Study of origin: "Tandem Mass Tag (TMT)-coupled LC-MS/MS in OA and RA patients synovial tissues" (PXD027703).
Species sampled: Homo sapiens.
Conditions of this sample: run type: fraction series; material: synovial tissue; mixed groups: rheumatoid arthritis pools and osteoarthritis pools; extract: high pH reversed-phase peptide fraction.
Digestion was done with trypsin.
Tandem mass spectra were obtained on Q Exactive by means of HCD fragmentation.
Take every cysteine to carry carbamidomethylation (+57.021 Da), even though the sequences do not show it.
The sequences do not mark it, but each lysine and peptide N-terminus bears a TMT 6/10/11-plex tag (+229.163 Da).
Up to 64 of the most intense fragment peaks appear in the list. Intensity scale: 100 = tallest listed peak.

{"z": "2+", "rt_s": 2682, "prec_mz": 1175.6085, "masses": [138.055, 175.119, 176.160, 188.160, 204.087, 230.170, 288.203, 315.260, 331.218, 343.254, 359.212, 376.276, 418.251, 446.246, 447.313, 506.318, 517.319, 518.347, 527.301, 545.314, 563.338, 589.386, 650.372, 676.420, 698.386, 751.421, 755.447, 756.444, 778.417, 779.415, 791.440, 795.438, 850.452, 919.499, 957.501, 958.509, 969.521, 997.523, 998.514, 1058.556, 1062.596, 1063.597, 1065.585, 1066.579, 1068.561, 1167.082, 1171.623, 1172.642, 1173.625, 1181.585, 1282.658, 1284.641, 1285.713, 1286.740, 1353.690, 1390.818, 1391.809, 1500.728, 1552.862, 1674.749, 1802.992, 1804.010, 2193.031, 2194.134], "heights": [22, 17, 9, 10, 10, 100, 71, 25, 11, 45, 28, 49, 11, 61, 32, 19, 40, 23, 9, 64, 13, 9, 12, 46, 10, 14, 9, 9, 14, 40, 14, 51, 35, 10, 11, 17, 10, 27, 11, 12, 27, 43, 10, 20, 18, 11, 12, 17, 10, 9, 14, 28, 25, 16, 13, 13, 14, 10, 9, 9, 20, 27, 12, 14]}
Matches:
- LYGSEAFATDFQDSAAAK (99%)
Molecular formula: C100[13C]8H162N22[15N]2O34
Precursor mass error: +5.5 ppm
Matched intensity: 45%
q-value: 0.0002
Protein match: Alpha-1-antichymotrypsin (SERPINA3, P01011)
Residues: 160-177
Organism: Homo sapiens
Residues the ladder does not order: none
Fragment annotation: 230.170 is cleaved tag | 315.260 is a1 | 343.254 is b1 | 376.276 is y1 | 447.313 is y2 | 506.318 is b2 | 518.347 is y3 | 563.338 is b3 | 589.386 is y4 | 650.372 is b4 | 676.420 is y5 | 751.421 is a5 | 779.415 is b5 | 791.440 is y6 | 850.452 is b6 | 919.499 is y7 | 969.521 is a7 | 997.523 is b7 | 1066.579 is y8 | 1068.561 is b8 | 1167.082 is precursor-NH3 2+ | 1181.585 is y9 | 1282.658 is y10 | 1284.641 is b10 | 1353.690 is y11 | 1500.728 is y12